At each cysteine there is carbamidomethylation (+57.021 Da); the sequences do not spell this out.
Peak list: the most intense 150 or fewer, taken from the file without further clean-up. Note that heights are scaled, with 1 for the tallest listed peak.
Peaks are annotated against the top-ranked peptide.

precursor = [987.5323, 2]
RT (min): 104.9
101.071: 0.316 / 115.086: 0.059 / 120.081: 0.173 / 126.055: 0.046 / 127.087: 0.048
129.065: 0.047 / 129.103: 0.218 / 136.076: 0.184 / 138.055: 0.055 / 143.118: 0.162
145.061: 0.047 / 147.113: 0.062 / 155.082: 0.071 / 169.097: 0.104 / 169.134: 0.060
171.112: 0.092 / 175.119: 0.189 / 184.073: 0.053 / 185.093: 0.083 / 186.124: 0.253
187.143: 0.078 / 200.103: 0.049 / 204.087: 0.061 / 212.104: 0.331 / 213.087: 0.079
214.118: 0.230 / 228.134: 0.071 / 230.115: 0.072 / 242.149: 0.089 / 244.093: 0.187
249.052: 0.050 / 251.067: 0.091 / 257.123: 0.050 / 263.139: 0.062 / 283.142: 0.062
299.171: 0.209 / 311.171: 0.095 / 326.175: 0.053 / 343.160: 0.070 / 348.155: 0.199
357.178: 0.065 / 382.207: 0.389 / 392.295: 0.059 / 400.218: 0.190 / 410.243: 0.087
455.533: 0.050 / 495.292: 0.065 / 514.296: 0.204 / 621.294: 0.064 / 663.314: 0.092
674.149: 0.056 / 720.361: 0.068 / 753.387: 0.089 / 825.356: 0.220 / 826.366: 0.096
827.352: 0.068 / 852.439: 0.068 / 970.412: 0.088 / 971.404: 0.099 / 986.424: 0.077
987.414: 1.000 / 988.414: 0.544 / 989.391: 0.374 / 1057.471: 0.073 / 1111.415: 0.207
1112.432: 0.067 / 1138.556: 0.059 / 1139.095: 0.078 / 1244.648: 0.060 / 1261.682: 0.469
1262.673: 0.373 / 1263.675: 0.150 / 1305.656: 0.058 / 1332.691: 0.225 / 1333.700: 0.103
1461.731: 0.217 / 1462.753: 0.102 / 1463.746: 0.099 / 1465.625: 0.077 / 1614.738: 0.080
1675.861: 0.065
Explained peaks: y1 +K at 147.113 | y6 at 753.387 | y7 +V at 852.439 | y11 at 1261.682 | y12 +A at 1332.691 | y13 +E at 1461.731 | y15 +TI at 1675.861 | b2 +AV at 171.112 | b3 +Q at 299.171 | b4 +T at 400.218 | y1-H2O at 129.103 | y11-NH3 at 1244.648 | b4-H2O at 382.207 | b5-H2O at 495.292 | a2 at 143.118 | internal APN at 283.142 | internal PNV at 311.171 | internal VNE at 343.160 | internal NEL at 357.178 | immonium Q at 101.071 | immonium Y at 136.076 | y12 isotope at 1333.700
Best match: AVQTIEAPNVVVNELSYK
Conf.: firm, 99%
PTMs: none; Calculated mass: 1973.0470 Da; Error: +1.6 ppm; Share of listed intensity explained: 31%; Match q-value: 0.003; Organism: Chlorella vulgaris; Measured neutral mass: 1973.050 Da; Order not fixed by the main ion series: A1-V2, P8-V11, N13-Y17

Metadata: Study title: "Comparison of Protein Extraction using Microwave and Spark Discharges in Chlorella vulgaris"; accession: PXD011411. Sampled organism(s): Chlorella vulgaris. Sample details: material: whole cells; treatment: spark discharge; extract: pellet; time: directly processed. The digest was prepared with trypsin. MS instrument: Q Exactive | fragmentation: HCD.